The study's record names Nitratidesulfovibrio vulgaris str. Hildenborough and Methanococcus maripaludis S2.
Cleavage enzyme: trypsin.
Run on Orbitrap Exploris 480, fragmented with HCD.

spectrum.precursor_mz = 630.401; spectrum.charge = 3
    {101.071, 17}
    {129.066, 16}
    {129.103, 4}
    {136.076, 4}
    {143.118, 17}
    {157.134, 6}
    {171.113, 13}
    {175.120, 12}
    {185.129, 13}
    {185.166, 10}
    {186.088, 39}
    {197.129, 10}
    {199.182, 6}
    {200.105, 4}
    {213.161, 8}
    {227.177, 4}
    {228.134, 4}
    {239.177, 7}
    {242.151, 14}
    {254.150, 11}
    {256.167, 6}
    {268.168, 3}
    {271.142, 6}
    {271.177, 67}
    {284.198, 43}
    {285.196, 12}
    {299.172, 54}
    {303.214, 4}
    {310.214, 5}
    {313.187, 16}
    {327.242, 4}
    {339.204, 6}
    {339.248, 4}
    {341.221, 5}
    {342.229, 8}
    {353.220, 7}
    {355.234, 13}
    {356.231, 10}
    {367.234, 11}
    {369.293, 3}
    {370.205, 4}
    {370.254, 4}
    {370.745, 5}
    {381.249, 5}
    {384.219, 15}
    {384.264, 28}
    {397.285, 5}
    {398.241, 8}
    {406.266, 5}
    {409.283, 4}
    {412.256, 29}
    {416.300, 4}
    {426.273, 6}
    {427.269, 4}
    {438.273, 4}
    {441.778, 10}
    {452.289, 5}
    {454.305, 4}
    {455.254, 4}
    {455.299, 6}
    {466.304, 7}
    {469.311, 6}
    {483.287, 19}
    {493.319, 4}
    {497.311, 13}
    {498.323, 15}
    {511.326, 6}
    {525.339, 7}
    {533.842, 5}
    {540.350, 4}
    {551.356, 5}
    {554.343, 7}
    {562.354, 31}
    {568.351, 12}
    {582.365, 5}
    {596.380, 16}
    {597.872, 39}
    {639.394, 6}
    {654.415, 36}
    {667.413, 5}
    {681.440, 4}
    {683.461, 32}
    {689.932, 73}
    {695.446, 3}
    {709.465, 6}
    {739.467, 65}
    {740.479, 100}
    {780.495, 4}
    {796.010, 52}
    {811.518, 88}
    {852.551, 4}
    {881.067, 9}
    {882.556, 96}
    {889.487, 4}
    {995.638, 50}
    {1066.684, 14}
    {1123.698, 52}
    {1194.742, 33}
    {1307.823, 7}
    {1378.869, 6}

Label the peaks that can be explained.
101.07,a2
129.07,b2
143.12,int. GL-CO
157.13,int. AL-CO
171.11,int. GL
175.12,y1
185.13,int. AL
185.17,int. LV-CO
186.09,b3
199.18,int. LL-CO
200.11,int. AGA
213.16,int. LV
227.18,int. LL
242.15,int. AGL
256.17,int. ALA
268.17,int. PGL
271.18,a4
284.20,int. GLL
285.20,y5-NH3++
299.17,b4
303.21,y2
313.19,int. ALAG
355.23,int. AGLL
370.75,y7++
381.25,int. PGLL
384.26,a5
397.29,int. LLVA
406.27,y8++
412.26,b5
416.30,y3
441.78,y9++
493.32,b6-H2O
498.32,y10++
511.33,b6
533.84,y11++
562.35,y12++
582.37,b7
597.87,y13++
654.42,y14++
683.46,y6
689.93,y15++
695.45,b8
739.47,y16++
740.48,y7
796.01,y17++
811.52,y8
852.55,y18++
881.07,y19++
882.56,y9
995.64,y10
1066.68,y11
1123.70,y12
1194.74,y13
1307.82,y14
1378.87,y15

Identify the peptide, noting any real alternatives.
- GAGLLVALAGALAAGPGLLKR | near certain, 99%

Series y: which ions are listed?
y1, y2, y3, y6, y7, y8, y9, y10, y11, y12, y13, y14, y15, y16, y17, y18 and y19.

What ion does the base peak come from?
m/z 740.479 is y7: the last 7 residues (GPGLLKR), charge 1+.

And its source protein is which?
Probable membrane transporter protein (DVU_2958, Q726Z8, Nitratidesulfovibrio vulgaris), residues 102 to 122.

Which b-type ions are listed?
b2, b3, b4, b5, b6, b7 and b8.